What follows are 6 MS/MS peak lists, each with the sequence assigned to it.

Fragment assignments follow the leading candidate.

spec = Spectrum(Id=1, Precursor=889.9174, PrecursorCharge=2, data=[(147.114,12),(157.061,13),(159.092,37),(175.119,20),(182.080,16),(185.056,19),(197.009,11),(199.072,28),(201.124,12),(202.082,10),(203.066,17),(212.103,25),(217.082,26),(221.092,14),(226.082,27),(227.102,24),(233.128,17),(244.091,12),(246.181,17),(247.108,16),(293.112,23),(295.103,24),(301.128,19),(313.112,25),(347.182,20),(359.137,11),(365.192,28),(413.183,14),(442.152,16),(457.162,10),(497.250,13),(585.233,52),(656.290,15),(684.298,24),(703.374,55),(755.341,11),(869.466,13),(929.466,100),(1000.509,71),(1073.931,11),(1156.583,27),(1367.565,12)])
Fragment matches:
- 147.114: y1
- 246.181: y2
- 703.374: y6
- 929.466: y8
- 1000.509: y9
- 1156.583: y11
- 244.091: b2
- 226.082: b2-H2O
- 313.112: b3-H2O
- 442.152: b4-H2O
- 199.072: SE-H2O internal
- 202.082: NS internal
- 217.082: SE internal
- 221.092: YG internal
- 227.102: PE internal
- 293.112: EY internal
- 413.183: PEW internal
- 684.298: PEWGDV internal
- 159.092: W immonium
ID: ENSEYGVAPEWGDVVK, probability 0.90
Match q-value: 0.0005
From protein: Chromodomain-helicase-DNA-binding protein 9 (CHD9, Q3L8U1)
Residues: 2589-2604
Taxon: Homo sapiens
Neutral mass: 1777.820 Da

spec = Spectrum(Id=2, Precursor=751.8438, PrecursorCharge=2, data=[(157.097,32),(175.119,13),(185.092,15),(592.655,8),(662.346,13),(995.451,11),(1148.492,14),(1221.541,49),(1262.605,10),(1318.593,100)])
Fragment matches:
- 175.119: y1
- 662.346: y6
- 995.451: y9
- 1221.541: y11
- 1318.593: y12
- 185.092: b2
- 157.097: a2
ID: SPPPESMDTPTSTR, probability 0.90
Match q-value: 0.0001
From protein: Proliferation marker protein Ki-67 (MKI67, P46013)
Residues: 2105-2118
Taxon: Homo sapiens
Neutral mass: 1501.673 Da

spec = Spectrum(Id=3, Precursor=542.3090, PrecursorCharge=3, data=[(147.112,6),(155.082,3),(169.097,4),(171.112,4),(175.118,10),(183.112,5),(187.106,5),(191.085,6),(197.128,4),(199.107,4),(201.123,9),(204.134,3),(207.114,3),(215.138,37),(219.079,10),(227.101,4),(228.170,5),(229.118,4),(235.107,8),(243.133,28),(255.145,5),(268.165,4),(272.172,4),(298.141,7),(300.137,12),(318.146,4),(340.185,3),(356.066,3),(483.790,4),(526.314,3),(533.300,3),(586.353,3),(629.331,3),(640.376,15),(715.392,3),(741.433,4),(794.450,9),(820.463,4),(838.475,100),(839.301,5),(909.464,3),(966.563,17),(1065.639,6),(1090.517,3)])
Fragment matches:
- 175.118: y1
- 272.172: y2
- 640.376: y6
- 838.475: y8
- 966.563: y9
- 483.790: y9^2
- 1065.639: y10
- 243.133: b2
- 255.145: y2-NH3
- 820.463: y8-H2O
- 215.138: a2
- 155.082: PG internal
- 169.097: VS-H2O internal
- 171.112: GL internal
- 187.106: VS internal
- 191.085: SM-CO internal
- 199.107: PT internal
- 201.123: EV-CO internal
- 219.079: SM internal
- 228.170: VK internal
- 229.118: EV internal
- 268.165: PGL internal
- 300.137: VSM-H2O internal
- 318.146: VSM internal
ID: LEVSMVKPTPGLTPR, probability 0.99
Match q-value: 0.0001
From protein: Borealin (CDCA8, Q53HL2)
Residues: 177-191
Taxon: Homo sapiens
Neutral mass: 1623.905 Da

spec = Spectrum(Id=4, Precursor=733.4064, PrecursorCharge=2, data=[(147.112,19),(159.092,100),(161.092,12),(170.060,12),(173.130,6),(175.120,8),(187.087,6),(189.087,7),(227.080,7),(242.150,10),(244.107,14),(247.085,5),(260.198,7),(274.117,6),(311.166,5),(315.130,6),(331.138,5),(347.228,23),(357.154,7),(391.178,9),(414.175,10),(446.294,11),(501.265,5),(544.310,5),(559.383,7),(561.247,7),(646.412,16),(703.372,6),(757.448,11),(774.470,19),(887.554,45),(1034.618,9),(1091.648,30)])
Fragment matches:
- 147.112: y1
- 260.198: y2
- 347.228: y3
- 446.294: y4
- 559.383: y5
- 646.412: y6
- 774.470: y7
- 887.554: y8
- 1034.618: y9
- 1091.648: y10
- 189.087: b2
- 757.448: y7-NH3
- 357.154: b3-H2O
- 414.175: b4-H2O
- 561.247: b5-H2O
- 161.092: a2
- 242.150: LQ internal
- 244.107: WG internal
- 274.117: SW internal
- 331.138: SWG internal
- 391.178: WGF internal
- 159.092: W immonium
ID: TSWGFLQSLVSIK, probability 0.99
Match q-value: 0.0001
From protein: Zinc finger protein 281 (ZNF281, Q9Y2X9)
Residues: 116-128
Taxon: Homo sapiens
Neutral mass: 1464.798 Da

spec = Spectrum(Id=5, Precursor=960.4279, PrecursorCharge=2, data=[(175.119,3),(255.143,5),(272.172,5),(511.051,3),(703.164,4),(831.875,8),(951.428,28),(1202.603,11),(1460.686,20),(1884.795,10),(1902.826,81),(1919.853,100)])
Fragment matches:
- 175.119: y1
- 272.172: y2
- 1202.603: y10
- 1460.686: y12
- 831.875: y14^2
- 255.143: y2-NH3
- 951.428: p-H2O^2
- 1919.853: p
ID: QESDEESRPQNANYPR, probability 0.90
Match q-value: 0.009
From protein: Transcription intermediary factor 1-alpha (TRIM24, O15164)
Residues: 742-757
Taxon: Homo sapiens
Neutral mass: 1918.841 Da

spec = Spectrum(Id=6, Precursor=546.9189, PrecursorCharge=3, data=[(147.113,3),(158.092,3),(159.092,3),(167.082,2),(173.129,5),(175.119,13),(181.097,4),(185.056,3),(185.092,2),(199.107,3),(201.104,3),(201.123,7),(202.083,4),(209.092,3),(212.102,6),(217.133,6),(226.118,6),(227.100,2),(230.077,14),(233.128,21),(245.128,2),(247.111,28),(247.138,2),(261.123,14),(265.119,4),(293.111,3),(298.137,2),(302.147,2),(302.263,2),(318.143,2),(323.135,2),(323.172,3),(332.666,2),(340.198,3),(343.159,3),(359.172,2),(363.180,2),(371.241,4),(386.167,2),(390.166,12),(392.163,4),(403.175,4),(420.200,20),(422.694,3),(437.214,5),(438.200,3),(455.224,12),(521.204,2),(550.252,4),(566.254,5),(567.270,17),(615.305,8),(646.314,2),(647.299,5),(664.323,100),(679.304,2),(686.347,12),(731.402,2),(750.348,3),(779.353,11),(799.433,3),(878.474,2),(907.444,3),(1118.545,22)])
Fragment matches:
- 175.119: y1
- 363.180: y3
- 420.200: y4
- 567.270: y5
- 664.323: y6
- 332.666: y6^2
- 779.353: y7
- 907.444: y8
- 1118.545: y10
- 392.163: b3
- 521.204: b4
- 158.092: y1-NH3
- 403.175: y4-NH3
- 550.252: y5-NH3
- 647.299: y6-NH3
- 201.104: a2
- 199.107: EP-CO internal
- 209.092: EP-H2O internal
- 212.102: PN internal
- 217.133: PF-CO internal
- 227.100: EP internal
- 233.128: PY-CO internal
- 245.128: PF internal
- 261.123: PY internal
- 265.119: YE-CO internal
- 293.111: YE internal
- 302.147: PFG internal
- 340.198: PNK internal
- 359.172: PFGG internal
- 390.166: PYE internal
- 455.224: PNKD internal
ID: MPYEPNKDPFGGMR, probability 0.99
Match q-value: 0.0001
From protein: AT-rich interactive domain-containing protein 1B (ARID1B, Q8NFD5)
Residues: 1343-1356
Taxon: Homo sapiens
Neutral mass: 1637.735 Da

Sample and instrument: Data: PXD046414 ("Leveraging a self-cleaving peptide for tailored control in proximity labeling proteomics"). Origin (species): Homo sapiens. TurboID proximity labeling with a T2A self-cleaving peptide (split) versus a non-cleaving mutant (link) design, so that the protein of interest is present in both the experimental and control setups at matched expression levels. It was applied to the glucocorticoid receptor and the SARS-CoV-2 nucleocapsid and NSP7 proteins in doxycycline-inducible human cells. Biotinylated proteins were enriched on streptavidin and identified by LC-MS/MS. Enzymatic digestion was performed using trypsin. The mass spectrometer was Q Exactive HF. The peak lists were processed by MaxQuant, which moves fragments of known charge to their 1+ m/z.